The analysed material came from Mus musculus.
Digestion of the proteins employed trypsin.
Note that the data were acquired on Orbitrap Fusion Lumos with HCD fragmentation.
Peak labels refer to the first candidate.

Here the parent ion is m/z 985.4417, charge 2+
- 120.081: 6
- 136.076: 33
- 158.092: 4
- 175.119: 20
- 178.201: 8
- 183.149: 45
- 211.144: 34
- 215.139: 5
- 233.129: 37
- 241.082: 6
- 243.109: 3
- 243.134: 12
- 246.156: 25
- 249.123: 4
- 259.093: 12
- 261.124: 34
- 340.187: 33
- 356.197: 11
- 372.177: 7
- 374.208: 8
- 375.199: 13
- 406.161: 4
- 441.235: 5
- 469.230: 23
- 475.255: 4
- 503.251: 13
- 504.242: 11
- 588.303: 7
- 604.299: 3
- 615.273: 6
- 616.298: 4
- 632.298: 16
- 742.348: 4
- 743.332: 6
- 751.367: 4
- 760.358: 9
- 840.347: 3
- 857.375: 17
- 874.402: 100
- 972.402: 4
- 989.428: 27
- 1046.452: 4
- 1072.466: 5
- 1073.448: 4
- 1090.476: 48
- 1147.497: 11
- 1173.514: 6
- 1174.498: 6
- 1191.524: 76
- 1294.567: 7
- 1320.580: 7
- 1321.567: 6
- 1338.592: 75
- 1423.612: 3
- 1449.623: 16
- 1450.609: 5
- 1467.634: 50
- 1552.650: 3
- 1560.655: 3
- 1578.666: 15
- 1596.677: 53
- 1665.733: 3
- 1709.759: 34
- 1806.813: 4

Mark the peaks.
immonium F: 120.081
immonium Y: 136.076
y1-NH3: 158.092
y1: 175.119
internal-PL-CO: 183.149
internal-PL: 211.144
internal-LE-CO: 215.139
a2: 233.129
internal-EE-H2O: 241.082
internal-NQ: 243.109
internal-LE: 243.134
y2: 246.156
internal-FT: 249.123
internal-EE: 259.093
b2: 261.124
internal-PLE: 340.187
b3-H2O: 356.197
internal-LEE: 372.177
b3: 374.208
y3: 375.199
internal-EEF: 406.161
internal-PLEE: 469.230
a4: 475.255
b4: 503.251
y4: 504.242
a5: 604.299
y5-NH3: 615.273
internal-PLEEF: 616.298
b5: 632.298
y6-H2O: 742.348
y6-NH3: 743.332
y6: 760.358
y7-NH3: 857.375
y7: 874.402
y8-NH3: 972.402
y8: 989.428
y9-H2O: 1072.466
y9-NH3: 1073.448
y9: 1090.476
y10-H2O: 1173.514
y10-NH3: 1174.498
y10: 1191.524
b11-H2O: 1320.580
b11-NH3: 1321.567
b11: 1338.592
b12-NH3: 1449.623
y12-NH3: 1450.609
y12: 1467.634
b13-NH3: 1578.666
y13: 1596.677
y14: 1709.759
y15: 1806.813

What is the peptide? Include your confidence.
{"YPLEEFTTDNQQEEAR": "confident"}